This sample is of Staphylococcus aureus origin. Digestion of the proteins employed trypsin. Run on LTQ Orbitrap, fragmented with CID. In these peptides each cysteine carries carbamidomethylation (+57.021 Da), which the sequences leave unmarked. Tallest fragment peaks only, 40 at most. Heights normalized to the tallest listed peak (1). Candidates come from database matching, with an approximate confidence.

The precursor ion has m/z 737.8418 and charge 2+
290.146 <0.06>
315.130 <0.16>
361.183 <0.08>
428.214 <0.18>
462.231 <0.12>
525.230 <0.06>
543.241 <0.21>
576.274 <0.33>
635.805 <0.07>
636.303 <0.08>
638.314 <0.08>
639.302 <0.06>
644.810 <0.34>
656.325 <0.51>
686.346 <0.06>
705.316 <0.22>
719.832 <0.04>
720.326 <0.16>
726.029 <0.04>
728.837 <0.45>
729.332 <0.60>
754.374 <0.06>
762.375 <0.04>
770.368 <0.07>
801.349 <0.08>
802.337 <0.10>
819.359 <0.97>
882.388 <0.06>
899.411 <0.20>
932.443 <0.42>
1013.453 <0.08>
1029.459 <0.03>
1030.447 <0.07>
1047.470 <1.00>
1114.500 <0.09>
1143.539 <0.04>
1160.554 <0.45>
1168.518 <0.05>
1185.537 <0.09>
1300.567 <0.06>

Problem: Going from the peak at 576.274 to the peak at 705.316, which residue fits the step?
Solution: Delta = 129.042; match: glutamate (E) (residue mass 129.043).

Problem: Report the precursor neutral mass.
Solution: The value is 1473.669 Da, the product of (m/z − 1.00728) and 2.

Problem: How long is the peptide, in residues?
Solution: 13 residues.

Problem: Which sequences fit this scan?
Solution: DAQLDINENTADR
Chance of being right: 0.99
Competing matches: none found

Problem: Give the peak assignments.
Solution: {"290.146": "y2", "361.183": "y3", "462.231": "y4", "576.274": "y5", "705.316": "y6", "819.359": "y7", "932.443": "y8", "1047.470": "y9", "1160.554": "y10", "644.810": "y11^2", "315.130": "b3", "428.214": "b4", "543.241": "b5", "656.325": "b6", "770.368": "b7", "899.411": "b8", "1013.453": "b9", "1114.500": "b10", "1185.537": "b11", "1300.567": "b12", "801.349": "y7-18", "802.337": "y7-17", "1029.459": "y9-18", "1030.447": "y9-17", "635.805": "y11-18^2", "636.303": "y11-17^2", "525.230": "b5-18", "638.314": "b6-18", "639.302": "b6-17", "882.388": "b8-17", "1168.518": "b11-17", "728.837": "precursor-18^2", "729.332": "precursor-17^2"}

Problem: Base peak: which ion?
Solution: The peak at m/z 1047.470 belongs to y9, i.e. the last 9 residues (DINENTADR), charge 1+.

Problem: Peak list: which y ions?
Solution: y2, y3, y4, y5, y6, y7, y8, y9, y10 and y11.

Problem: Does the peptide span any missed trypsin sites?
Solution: The peptide contains none.